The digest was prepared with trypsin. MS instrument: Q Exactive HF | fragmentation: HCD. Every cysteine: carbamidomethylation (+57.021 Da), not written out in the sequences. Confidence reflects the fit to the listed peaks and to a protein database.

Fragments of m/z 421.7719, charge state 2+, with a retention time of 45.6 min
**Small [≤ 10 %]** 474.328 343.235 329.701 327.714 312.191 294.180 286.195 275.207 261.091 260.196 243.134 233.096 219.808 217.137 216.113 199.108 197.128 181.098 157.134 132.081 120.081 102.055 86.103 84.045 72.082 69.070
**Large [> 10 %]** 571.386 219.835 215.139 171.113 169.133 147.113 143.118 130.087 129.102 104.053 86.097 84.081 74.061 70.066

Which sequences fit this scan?
GLTPTILK (0.99)

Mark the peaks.
147.113 is y1, 260.196 is y2, 474.328 is y4, 571.386 is y5, 286.195 is y5^2+, 171.113 is b2, 129.102 is y1-18, 130.087 is y1-17, 327.714 is y6-18^2+, 143.118 is a2, 181.098 is TP-18 internal, 197.128 is LT-18 internal, 199.108 is TP internal, 215.139 is LT internal, 294.180 is LTP-18 internal, 312.191 is LTP internal, 70.066 is immonium P, 74.061 is immonium T, 84.081 is immonium K-17, 86.097 is immonium L/I

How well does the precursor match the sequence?
Expected m/z 421.7709; deviation +2.3 ppm.

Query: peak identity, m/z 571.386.
The ion at m/z 571.386 is y5, corresponding to the last 5 residues (PTILK), charge 1+.